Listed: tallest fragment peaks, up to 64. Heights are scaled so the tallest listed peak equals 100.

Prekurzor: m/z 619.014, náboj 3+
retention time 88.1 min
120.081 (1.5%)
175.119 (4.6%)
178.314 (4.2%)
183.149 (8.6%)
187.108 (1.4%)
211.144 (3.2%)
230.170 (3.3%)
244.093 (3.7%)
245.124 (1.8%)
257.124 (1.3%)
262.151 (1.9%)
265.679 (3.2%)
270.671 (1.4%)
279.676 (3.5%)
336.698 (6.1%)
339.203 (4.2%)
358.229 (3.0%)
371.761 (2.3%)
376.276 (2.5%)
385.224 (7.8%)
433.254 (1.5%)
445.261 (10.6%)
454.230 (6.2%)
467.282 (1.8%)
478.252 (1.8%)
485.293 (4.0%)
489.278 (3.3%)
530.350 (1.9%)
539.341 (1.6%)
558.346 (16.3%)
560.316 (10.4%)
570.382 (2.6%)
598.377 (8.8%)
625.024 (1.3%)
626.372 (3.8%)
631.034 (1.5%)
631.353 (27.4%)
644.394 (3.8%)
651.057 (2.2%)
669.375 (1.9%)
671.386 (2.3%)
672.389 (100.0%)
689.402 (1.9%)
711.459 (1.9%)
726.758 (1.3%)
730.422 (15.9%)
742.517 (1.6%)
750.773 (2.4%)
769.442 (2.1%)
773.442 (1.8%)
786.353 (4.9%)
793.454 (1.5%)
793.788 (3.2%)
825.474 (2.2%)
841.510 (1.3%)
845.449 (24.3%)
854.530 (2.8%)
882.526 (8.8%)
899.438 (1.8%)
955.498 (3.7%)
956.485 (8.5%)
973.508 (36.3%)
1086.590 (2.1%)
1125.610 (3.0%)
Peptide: [TMT6plex]-QSLNPLQDVAANISR [confident, 99%]
Matched intensity: 78%
Bond coverage: 13 of 14
Source protein: Probable plastid-lipid-associated protein 3, chloroplastic (PAP3, O82291)
Taxon: Arabidopsis thaliana
Observed mass: 1854.020 Da
Peaks accounted for: {"b(4)+": 672.389, "y(9)+": 973.508, "y(6)+": 631.353, "y(8)+": 845.449, "b(3)+": 558.346, "y(7)+": 730.422, "b(2)+": 445.261, "y(5)+": 560.316, "b(6)+": 882.526, "internal-PL-CO": 183.149, "y(9)-NH3+": 956.485, "internal-PLQD": 454.230, "y(1)+": 175.119, "internal-PLQ": 339.203, "a(4)+": 644.394, "y(9)-H2O+": 955.498, "internal-QD": 244.093, "whole tag": 230.170, "y(4)+": 489.278, "internal-PL": 211.144, "b(8)+": 1125.610, "b(1)+": 358.229, "a(6)+": 854.530, "y(10)+": 1086.590, "b(5)+": 769.442, "y(2)+": 262.151, "a(3)+": 530.350, "y(2)-NH3+": 245.124, "y(9)-H2O++": 478.252, "internal-AAN": 257.124}
Looks chimeric with: [TMT6plex]-YDYDLNAFSYK[TMT6plex], 3+, precursor 619.66. Ions: y(1)+ 376.276, y(2)+ 539.341, y(3)+ 626.372, y(4)+ 773.442, b(4)+ 786.353, b(5)+ 899.438

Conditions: The sample was sourced from Arabidopsis thaliana. The sample: strain: Col-4; material: seedlings; genotype: wild type; medium: half-strength Murashige and Skoog, 1% sucrose, agar; fraction: 5. The protease used was trypsin. Data were collected with HCD fragmentation on Orbitrap Fusion Lumos.